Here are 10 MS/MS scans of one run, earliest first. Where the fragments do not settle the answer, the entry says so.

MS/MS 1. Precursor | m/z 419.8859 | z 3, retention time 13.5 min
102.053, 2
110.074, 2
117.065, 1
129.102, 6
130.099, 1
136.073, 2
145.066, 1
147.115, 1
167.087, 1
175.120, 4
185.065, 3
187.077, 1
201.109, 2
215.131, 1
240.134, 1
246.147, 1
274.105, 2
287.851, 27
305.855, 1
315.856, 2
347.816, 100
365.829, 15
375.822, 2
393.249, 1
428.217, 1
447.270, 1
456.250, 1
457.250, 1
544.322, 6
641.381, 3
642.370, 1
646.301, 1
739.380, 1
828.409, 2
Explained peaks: y(1) 175.120; y(4) 447.270; y(5) 544.322; y(6) 641.381; b(3) 274.105; y(4)-18^2 215.131; a(2) 117.065
First choice: SGEIETPPGSKR - highly likely

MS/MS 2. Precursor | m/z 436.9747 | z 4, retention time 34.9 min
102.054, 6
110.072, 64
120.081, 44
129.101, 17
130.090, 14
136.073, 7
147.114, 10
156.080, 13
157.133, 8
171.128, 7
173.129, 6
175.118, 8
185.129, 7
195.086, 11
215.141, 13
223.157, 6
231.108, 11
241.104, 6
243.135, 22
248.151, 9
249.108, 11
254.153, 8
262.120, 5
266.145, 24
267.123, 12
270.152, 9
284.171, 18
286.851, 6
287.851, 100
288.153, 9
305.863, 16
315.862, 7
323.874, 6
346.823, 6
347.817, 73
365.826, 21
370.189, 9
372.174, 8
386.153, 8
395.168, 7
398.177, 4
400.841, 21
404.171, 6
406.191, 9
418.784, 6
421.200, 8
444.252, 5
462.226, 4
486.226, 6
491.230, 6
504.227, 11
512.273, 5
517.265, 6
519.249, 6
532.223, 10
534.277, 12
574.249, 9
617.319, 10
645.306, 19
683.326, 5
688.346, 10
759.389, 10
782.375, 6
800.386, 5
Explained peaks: y(1) 147.114; y(2) 284.171; b(2) 243.135; b(3) 372.174; b(4) 519.249; y(1)-18 129.101; y(9)-18^2 512.273; b(7)-17 800.386; a(2) 215.141; internal AGHE 395.168; internal HEH 404.171; Imm-E 102.054; Imm-H 110.072; Imm-F 120.081
First choice: IEEFNALAGHEHIHK - highly likely

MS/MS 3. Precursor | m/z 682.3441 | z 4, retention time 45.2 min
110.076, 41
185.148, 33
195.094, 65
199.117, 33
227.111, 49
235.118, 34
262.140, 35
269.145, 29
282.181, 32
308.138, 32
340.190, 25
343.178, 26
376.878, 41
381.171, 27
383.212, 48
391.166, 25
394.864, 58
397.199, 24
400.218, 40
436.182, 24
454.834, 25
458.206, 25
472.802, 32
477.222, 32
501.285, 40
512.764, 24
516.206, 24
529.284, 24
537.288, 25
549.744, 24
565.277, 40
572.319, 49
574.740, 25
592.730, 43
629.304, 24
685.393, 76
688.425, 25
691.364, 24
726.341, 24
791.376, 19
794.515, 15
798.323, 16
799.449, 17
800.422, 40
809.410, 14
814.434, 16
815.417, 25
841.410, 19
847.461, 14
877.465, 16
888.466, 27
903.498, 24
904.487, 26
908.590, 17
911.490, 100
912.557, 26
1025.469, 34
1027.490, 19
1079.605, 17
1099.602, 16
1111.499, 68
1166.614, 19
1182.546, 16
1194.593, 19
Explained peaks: y(4) 501.285; y(5) 572.319; y(6) 685.393; y(7) 814.434; y(8) 911.490; b(6) 565.277; b(8) 791.376; b(10) 1025.469; b(3)-18 308.138; internal API 282.181; internal PEL 340.190; internal PAPEPH 629.304
First choice: THSAPAPEPHPAPIADPEPELATPQR - highly likely

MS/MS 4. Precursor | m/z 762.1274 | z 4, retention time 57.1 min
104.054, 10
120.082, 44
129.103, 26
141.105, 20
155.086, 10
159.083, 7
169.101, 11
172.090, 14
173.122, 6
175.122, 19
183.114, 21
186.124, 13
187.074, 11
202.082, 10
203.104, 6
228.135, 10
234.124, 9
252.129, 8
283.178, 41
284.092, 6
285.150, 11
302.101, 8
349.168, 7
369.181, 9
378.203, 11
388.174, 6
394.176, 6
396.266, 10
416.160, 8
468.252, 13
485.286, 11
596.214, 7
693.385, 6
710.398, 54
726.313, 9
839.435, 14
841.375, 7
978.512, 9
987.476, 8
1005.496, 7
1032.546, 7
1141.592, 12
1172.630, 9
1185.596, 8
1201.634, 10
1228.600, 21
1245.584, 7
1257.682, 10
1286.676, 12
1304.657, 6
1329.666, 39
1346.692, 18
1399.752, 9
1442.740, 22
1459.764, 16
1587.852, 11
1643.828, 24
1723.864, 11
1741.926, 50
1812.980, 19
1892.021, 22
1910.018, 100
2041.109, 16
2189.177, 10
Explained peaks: y(1) 175.122; y(5) 485.286; y(7) 710.398; y(8) 839.435; y(12) 1346.692; y(13) 1459.764; y(14) 1587.852; y(16) 1741.926; y(17) 1812.980; y(18) 1910.018; b(2) 228.135; b(3) 285.150; y(5)-17 468.252; y(9)-17 978.512; y(10)-17 1141.592; y(11)-17 1228.600; y(12)-17 1329.666; y(13)-17 1442.740; y(18)-18 1892.021; b(8)-18 726.313; internal GK 186.124; internal SN 202.082; internal PGK 283.178; internal GED 302.101; Imm-M 104.054; Imm-F 120.082
First choice: INGEDAGSNFMPAPGKITSYREPQGPGVR - highly likely

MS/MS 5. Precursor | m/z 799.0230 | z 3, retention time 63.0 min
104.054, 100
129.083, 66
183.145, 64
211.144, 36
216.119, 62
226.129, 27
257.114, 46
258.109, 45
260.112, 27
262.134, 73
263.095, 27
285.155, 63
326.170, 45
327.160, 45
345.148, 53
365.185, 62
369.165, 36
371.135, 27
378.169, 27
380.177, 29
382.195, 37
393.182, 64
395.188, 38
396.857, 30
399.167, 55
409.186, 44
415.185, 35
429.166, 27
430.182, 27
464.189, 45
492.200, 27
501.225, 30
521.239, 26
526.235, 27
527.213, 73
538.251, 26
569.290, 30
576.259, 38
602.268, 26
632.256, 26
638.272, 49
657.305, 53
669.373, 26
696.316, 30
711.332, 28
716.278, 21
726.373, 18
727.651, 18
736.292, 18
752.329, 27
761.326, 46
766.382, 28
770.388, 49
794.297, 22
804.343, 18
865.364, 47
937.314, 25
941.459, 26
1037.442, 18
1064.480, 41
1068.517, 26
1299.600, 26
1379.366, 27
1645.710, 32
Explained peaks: y(3) 393.182; y(4) 521.239; y(7) 865.364; y(9) 1064.480; b(3) 285.155; b(9) 941.459; y(6)-17 761.326; b(4)-17 365.185; Imm-M 104.054
First choice: LGNPLDTETMMGAQASQEQMDK - highly likely

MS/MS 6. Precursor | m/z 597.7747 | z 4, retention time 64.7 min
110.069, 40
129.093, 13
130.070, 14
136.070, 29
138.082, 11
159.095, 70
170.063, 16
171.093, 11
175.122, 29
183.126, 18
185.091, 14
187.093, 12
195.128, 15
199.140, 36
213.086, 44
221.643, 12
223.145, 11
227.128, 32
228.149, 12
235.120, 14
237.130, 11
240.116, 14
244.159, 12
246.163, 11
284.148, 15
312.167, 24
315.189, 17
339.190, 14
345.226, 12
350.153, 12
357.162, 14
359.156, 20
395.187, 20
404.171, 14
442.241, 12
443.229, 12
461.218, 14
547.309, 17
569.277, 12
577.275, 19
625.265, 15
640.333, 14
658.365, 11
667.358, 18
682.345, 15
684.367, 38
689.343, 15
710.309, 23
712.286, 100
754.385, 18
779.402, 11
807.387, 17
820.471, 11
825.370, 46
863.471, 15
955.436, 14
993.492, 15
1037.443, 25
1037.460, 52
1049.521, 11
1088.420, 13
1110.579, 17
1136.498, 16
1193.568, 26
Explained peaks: y(3) 359.156; y(5) 625.265; b(6) 712.286; b(7) 825.370; b(9) 1037.443; b(10) 1136.498; Imm-H 110.069
First choice: DRMGHDLPDVALWEQEHPEN - highly likely

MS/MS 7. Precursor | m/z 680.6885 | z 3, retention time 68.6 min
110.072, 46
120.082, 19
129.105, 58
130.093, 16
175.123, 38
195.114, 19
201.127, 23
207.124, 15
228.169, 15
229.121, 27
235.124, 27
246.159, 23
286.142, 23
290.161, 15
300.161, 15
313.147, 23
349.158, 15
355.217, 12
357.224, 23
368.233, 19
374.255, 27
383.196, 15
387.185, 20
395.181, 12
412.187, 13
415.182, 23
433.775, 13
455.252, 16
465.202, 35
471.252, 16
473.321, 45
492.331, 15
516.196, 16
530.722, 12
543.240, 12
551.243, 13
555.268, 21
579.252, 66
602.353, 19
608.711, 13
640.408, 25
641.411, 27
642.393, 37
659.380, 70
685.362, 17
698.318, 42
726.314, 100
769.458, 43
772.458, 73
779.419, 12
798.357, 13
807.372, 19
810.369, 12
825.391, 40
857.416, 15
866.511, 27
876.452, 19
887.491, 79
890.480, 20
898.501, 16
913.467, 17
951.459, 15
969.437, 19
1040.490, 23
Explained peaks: y(2) 246.159; y(3) 374.255; y(4) 473.321; y(5) 602.353; y(6) 659.380; y(7) 772.458; y(8) 887.491; b(4) 465.202; b(5) 579.252; b(6) 726.314; b(7) 825.391; b(9) 969.437; b(10) 1040.490; y(3)-17 357.224; y(15)-18^2 779.419; b(7)-18 807.372; a(3) 300.161; a(6) 698.318; internal VK 228.169; internal PHN 349.158; internal DLGE 415.182; Imm-H 110.072; Imm-F 120.082
First choice: [Acetyl]-TSPHNFVSGAIDLGEVKAR - almost certain

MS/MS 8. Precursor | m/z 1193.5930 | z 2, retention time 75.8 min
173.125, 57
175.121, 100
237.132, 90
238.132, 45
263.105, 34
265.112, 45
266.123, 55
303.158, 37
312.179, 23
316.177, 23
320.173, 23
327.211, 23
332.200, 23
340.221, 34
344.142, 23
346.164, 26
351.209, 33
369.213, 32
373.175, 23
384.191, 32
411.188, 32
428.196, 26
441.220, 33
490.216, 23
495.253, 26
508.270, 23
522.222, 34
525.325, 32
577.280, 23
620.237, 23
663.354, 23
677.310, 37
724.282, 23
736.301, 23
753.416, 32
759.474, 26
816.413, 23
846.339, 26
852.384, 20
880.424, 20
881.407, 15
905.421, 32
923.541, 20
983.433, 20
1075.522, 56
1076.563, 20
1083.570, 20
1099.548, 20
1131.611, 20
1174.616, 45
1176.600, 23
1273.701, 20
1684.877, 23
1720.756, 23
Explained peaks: y(1) 175.121; y(6) 677.310; y(8) 905.421; y(10) 1075.522; y(11) 1174.616; b(2) 265.112; b(7)-18 852.384
First choice: TYIEFDTDKVVAVVETNTADR - highly likely

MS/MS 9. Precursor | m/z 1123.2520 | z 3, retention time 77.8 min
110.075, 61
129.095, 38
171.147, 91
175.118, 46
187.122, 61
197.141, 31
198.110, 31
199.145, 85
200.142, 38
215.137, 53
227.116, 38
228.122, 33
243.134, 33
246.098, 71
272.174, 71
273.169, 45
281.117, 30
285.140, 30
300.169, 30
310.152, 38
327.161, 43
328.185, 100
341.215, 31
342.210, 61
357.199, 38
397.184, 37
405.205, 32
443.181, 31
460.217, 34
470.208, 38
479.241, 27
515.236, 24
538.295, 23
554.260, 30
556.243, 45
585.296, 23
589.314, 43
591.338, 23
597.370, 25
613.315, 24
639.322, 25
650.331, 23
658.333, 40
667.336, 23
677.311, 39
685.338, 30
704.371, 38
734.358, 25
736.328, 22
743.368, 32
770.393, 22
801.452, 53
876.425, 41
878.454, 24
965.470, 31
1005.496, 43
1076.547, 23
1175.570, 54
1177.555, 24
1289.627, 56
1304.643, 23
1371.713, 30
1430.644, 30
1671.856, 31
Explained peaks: y(1) 175.118; y(9) 876.425; y(13) 1175.570; b(2) 199.145; b(3) 328.185; a(2) 171.147
First choice: VVEILEKPTEDINTITFHLGNGASMAAVQGGR - about even

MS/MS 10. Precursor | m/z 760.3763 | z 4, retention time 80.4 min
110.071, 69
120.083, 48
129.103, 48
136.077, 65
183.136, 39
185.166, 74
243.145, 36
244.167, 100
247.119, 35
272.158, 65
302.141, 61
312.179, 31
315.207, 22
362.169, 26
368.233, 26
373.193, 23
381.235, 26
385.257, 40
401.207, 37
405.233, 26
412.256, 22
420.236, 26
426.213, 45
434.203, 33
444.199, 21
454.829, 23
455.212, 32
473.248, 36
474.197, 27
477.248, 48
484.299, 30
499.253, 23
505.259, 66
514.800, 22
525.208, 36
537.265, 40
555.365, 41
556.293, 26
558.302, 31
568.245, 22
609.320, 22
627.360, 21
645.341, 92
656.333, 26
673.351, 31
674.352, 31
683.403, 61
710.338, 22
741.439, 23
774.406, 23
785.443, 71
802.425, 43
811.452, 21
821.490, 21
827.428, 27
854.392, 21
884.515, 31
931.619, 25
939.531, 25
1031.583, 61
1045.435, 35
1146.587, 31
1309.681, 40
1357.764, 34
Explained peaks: y(2) 244.167; y(3) 315.207; y(7) 683.403; b(3)^2 136.077; b(5) 505.259; b(7) 673.351; y(1)-18 129.103; b(7)-17 656.333; Imm-H 110.071
First choice: GRGYAPAEQDLDELMHSTGVIDPLTGAPK - about even

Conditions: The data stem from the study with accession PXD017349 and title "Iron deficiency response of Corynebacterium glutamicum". The sample derives from Corynebacterium glutamicum ATCC 13032. Sample conditions: strain: ATCC 13032; genotype: wild type; material: cells; medium: glucose minimal medium; time: late exponential phase; treatment: regular iron; dose: 36 µM iron. The sample was digested using trypsin. The instrument used was TripleTOF 6600.